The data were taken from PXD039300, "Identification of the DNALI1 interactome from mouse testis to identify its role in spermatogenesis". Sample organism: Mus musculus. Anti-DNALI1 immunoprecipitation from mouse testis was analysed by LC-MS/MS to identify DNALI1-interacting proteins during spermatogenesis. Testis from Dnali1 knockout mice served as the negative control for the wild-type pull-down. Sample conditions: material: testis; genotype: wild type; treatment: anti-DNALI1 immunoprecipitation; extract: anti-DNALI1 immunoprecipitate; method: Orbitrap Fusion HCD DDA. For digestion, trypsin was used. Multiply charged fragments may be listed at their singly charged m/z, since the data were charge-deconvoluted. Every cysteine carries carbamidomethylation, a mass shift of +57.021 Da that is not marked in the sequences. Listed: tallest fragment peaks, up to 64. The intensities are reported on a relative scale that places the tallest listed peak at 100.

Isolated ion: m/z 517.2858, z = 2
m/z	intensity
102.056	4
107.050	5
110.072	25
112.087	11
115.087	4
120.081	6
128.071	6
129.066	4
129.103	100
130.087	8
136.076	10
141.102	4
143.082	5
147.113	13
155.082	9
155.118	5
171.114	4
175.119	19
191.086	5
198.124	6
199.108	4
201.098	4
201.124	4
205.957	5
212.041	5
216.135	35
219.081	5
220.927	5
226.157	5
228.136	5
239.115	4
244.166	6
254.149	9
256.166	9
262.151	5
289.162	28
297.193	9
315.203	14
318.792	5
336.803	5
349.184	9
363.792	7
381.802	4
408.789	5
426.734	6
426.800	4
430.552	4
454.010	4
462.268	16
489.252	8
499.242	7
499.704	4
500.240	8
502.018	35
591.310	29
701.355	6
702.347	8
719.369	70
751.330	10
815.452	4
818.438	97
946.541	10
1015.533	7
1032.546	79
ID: SKVQEISSR
Chance of being right: 99%
Mods: none | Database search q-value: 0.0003 | Protein: Acrosomal protein KIAA1210 (Kiaa1210, E9Q0C6) | Location: 1207-1215 | Order taken from the database: none
Annotation:
102.056	4	imm. E
107.050	5	?
110.072	25	?
112.087	11	imm. R-NH3
115.087	4	?
120.081	6	?
128.071	6	?
129.066	4	?
129.103	100	?
130.087	8	?
136.076	10	?
141.102	4	?
143.082	5	?
147.113	13	?
155.082	9	?
155.118	5	?
171.114	4	?
175.119	19	y1
191.086	5	?
198.124	6	b2-H2O
199.108	4	b2-NH3
201.098	4	?
201.124	4	?
205.957	5	?
212.041	5	?
216.135	35	b2
219.081	5	?
220.927	5	?
226.157	5	?
228.136	5	?
239.115	4	?
244.166	6	?
254.149	9	?
256.166	9	?
262.151	5	y2
289.162	28	?
297.193	9	b3-H2O
315.203	14	b3
318.792	5	?
336.803	5	?
349.184	9	y3
363.792	7	?
381.802	4	?
408.789	5	?
426.734	6	?
426.800	4	?
430.552	4	?
454.010	4	?
462.268	16	y4
489.252	8	?
499.242	7	?
499.704	4	?
500.240	8	?
502.018	35	?
591.310	29	y5
701.355	6	y6-H2O
702.347	8	y6-NH3
719.369	70	y6
751.330	10	?
815.452	4	?
818.438	97	y7
946.541	10	y8
1015.533	7	?
1032.546	79	?